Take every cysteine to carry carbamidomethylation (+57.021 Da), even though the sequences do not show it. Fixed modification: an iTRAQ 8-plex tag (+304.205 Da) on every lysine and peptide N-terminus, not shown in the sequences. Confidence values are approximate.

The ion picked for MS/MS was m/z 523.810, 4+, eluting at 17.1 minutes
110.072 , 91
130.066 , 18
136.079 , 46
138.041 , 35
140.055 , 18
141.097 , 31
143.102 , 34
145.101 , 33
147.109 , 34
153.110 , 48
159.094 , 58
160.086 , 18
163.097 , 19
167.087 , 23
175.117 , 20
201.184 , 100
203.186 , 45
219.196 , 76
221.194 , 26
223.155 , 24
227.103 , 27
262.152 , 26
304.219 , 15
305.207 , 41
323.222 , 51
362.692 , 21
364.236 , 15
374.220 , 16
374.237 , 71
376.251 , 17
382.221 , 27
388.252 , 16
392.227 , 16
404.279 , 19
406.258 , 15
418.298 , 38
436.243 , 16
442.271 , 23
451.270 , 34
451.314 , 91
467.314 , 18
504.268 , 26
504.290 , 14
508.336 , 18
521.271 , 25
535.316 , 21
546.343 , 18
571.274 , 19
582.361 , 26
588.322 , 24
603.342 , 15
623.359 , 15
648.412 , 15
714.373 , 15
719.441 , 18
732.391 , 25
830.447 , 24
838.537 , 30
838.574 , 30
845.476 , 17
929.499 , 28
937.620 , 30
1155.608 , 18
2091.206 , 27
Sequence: TKVPEVEIHLYR (0.99)
Modified residues: only the fixed ones
Calculated monoisotopic mass: 2091.2302 Da
Share of listed intensity explained: 14%
Backbone bonds with an ion: 6 of 11
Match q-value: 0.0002
Organism: Arachis hypogaea
Neutral mass: 2091.211 Da
Residues the ladder does not order: K2-V3, P4-E5, E7-I8, H9-Y11
Labelled peaks:
imm(H): 110.072
y1: 175.117
b1: 406.258
y8-NH3++: 521.271
b5++: 582.361
y4: 588.322
y6: 830.447
b3: 937.620
y9: 1155.608

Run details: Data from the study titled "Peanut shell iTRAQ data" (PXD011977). The sample was taken from Arachis hypogaea. Proteins were cut into peptides with trypsin. Spectra from TripleTOF 5600.